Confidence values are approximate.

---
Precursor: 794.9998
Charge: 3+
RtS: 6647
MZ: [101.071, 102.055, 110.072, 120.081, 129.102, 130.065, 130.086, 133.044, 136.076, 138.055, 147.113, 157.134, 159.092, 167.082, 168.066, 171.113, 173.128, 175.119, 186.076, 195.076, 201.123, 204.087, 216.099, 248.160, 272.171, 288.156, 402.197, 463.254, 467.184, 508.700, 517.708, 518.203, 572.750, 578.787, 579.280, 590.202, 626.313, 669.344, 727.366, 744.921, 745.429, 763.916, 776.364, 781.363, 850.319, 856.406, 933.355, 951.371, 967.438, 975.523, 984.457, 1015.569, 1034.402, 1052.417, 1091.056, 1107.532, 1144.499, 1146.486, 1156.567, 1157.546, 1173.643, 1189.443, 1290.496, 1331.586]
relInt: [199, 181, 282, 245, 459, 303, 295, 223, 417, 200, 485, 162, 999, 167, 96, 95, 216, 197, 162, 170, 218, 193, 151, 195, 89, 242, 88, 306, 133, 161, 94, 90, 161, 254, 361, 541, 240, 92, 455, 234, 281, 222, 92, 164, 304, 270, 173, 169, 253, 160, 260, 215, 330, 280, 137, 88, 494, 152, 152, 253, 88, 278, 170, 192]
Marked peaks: 147.113: y1 | 248.160: y2 | 463.254: y4 | 626.313: y5 | 727.366: y6 | 856.406: y7 | 984.457: y8 | 1144.499: y9 | 572.750: y9(2+) | 590.202: b4 | 850.319: b6 | 951.371: b7 | 1052.417: b8 | 129.102: y1-H2O | 130.086: y1-NH3 | 967.438: y8-NH3 | 933.355: b7-H2O | 467.184: b7-H2O(2+) | 1034.402: b8-H2O | 517.708: b8-H2O(2+) | 216.099: int SQ | 101.071: immonium Q | 102.055: immonium E | 110.072: immonium H | 133.044: immonium C(cam) | 136.076: immonium Y | 159.092: immonium W
Possible sequences: {"HYC(cam)EPYTTWC(cam)QETYSQTK isolated at M+1": "90%"}
Intensity explained: 56%
Cleavages seen: 12 of 17
Protein: MICOS complex subunit MIC26 (APOO, Q9BUR5)
Protein positions: 69-86
Stretches of unproven order: H1-E4, P5-Y6, S15-Q16

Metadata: The sample under study is from Homo sapiens. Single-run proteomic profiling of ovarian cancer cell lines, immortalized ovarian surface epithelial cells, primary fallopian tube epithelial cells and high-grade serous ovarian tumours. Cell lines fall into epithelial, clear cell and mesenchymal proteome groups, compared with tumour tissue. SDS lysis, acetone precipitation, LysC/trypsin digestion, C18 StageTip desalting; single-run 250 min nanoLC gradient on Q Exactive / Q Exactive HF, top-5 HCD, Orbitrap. The protease used was trypsin. Fragmentation | HCD.